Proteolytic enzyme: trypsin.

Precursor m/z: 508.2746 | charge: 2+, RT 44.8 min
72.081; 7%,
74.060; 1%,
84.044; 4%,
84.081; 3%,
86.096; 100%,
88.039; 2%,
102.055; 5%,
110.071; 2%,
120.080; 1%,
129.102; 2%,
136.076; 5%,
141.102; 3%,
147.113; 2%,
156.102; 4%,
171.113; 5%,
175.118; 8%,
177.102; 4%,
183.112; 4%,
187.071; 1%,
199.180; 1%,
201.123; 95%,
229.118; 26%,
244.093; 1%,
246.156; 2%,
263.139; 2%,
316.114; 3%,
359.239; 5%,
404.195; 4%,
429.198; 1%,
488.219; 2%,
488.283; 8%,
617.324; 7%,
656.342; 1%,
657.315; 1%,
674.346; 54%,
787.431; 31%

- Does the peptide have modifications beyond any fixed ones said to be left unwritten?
  None.

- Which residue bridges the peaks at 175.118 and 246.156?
  The gap is 71.038, which matches alanine (A), residue mass 71.037.

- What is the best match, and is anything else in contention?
  DIIGEELAR
Certainty: 0.99

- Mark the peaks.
  m/z 175.118: y1
m/z 246.156: y2
m/z 359.239: y3
m/z 488.283: y4
m/z 617.324: y5
m/z 674.346: y6
m/z 787.431: y7
m/z 229.118: b2
m/z 656.342: y6-H2O
m/z 88.039: a1
m/z 201.123: a2
m/z 171.113: internal IG
m/z 187.071: internal GE
m/z 316.114: internal GEE
m/z 429.198: internal IGEE
m/z 84.044: E-H2O immonium
m/z 86.096: L/I immonium
m/z 102.055: E immonium

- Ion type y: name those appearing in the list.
  y1, y2, y3, y4, y5, y6 and y7.